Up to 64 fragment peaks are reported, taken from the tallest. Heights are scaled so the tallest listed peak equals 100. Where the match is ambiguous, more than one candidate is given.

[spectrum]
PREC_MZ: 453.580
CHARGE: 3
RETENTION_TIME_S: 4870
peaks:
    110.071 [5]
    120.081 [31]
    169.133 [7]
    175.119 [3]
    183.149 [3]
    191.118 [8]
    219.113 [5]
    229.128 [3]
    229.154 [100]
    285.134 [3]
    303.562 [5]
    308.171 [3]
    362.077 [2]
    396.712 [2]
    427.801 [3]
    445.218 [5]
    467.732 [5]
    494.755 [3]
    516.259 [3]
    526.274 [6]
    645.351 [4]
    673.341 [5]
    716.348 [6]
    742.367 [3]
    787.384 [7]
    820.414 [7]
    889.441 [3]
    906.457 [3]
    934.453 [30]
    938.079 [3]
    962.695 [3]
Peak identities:
- 229.15: y2+
- 219.11: b2+
- 526.27: b5+
- 673.34: b6+
- 820.41: b7+
- 934.45: b8+
- 467.73: b8++
- 516.26: b9++
- 191.12: a2+
- 645.35: a6+
- 906.46: a8+
- 285.13: internal HF
- 308.17: internal GLH
- 110.07: imm H
- 120.08: imm F
Top hit: FAGLHFFNPVPL
Certainty: 0.99
Could also be: none
Modified residues: none
Formula: C69H95N15O14
Theoretical neutral mass: 1357.7183 Da
Backbone bonds with an ion: 7 of 11
Measured neutral mass: 1357.718 Da

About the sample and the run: organism=Bos taurus. Conditions of this sample: strain: German Holstein; material: kidney cortex and medulla; medium: total mixed ration, 15% crude protein. The proteins were cleaved with trypsin. Instrument | Q Exactive HF.